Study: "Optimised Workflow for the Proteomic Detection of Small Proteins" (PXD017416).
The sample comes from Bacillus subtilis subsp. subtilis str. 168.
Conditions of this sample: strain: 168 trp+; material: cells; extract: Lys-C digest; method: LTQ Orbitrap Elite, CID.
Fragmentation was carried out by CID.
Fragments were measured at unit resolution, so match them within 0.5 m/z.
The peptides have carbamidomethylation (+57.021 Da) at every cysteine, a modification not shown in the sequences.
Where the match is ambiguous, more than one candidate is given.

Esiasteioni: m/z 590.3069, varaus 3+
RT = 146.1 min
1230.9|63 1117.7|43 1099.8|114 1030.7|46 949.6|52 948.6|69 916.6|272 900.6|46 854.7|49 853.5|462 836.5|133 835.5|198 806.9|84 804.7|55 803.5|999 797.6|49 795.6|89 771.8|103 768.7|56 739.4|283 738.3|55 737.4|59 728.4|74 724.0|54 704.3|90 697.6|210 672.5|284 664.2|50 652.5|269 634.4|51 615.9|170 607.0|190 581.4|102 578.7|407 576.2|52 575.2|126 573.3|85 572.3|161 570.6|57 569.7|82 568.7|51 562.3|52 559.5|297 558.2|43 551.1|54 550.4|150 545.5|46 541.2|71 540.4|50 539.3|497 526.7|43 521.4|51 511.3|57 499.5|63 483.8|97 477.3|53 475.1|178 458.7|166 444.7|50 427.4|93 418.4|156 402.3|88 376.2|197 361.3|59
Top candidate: (carb)-RLLDMMINSIYTQK, possible, 55%
Measured neutral mass: 1767.899 Da
Assigned peaks: 376.2 y_3 | 402.3 b_6++ | 418.4 y_7-H2O++ | 427.4 y_7++ | 458.7 b_7++ | 483.8 y_8++ | 521.4 y_4-H2O | 539.3 y_4 | 550.4 b_9-H2O++ | 559.5 b_9++ | 607.0 b_10-H2O++ | 615.9 b_10++ | 634.4 y_5-H2O | 652.5 y_5 | 672.5 b_5 or y_11++ | 697.6 b_11++ | 739.4 y_6 | 803.5 b_6 | 804.7 b_6 iso1 | 835.5 y_7-H2O | 836.5 y_7-H2O iso1 | 853.5 y_7 | 854.7 y_7 iso1 | 916.6 b_7 | 948.6 y_8-H2O | 1030.7 b_8 | 1117.7 b_9